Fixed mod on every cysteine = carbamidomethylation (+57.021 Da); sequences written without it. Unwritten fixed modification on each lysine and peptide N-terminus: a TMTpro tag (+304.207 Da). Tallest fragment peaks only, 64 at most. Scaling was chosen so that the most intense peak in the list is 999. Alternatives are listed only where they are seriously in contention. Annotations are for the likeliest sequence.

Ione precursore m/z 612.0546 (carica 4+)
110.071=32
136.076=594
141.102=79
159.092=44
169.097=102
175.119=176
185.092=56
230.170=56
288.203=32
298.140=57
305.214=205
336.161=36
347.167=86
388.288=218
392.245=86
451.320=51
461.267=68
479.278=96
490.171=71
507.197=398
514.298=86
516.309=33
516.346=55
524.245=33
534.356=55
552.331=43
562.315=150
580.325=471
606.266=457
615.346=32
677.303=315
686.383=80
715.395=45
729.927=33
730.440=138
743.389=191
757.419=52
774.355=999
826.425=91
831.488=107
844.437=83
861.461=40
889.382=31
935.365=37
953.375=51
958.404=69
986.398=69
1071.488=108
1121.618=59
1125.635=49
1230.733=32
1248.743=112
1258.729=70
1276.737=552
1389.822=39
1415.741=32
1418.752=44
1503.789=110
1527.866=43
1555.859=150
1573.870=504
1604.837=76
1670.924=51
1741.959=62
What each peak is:
175.119	y(1)
347.167	y(3)
507.197	y(4)
606.266	y(5)
677.303	y(6)
774.355	y(7)
889.382	y(8)
392.245	b(1)
479.278	b(2)
580.325	b(3)
743.389	b(4)
844.437	b(5)
1276.737	b(6)
1389.822	b(7)
490.171	y(4)-NH3
958.404	y(9)-H3PO4
1071.488	y(10)-H3PO4
1503.789	y(11)-H3PO4
1604.837	y(12)-H3PO4
461.267	b(2)-H2O
562.315	b(3)-H2O
826.425	b(5)-H2O
1258.729	b(6)-H2O
729.927	b(8)-H3PO4²⁺
1573.870	b(9)-H3PO4
1670.924	b(10)-H3PO4
1741.959	b(11)-H3PO4
552.331	a(3)
715.395	a(4)
1248.743	a(6)
141.102	internal PA-CO
169.097	internal PA
516.346	internal TK-H2O
534.356	internal TK
136.076	Y immonium
305.214	whole tag
Candidate peptides:
  SSTYTKLS(ph)DPAVCGDR (99%)
Modified residues: phosphorylation on S8; Formula: C88[13C]14H168N23[15N]4O37PS; Theoretical neutral mass: 2444.1904 Da; Precursor error: -0.4 ppm; Bond coverage: 14 of 15; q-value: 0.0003; Species: Rattus norvegicus; Measured neutral mass: 2444.189 Da; Order taken from the database: G14-D15

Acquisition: The sample is from Rattus norvegicus. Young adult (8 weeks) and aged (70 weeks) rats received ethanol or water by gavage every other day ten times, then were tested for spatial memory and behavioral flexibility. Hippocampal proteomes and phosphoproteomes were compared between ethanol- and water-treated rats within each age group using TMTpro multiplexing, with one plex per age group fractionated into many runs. Conditions of this sample: material: hippocampus; time: young adult (8 weeks old at start); extract: phosphopeptide enrichment; tmt mix: ethanol gavage and water gavage rats; fraction: 3. Proteolytic enzyme: trypsin. Mass spectrometer: Q Exactive HF.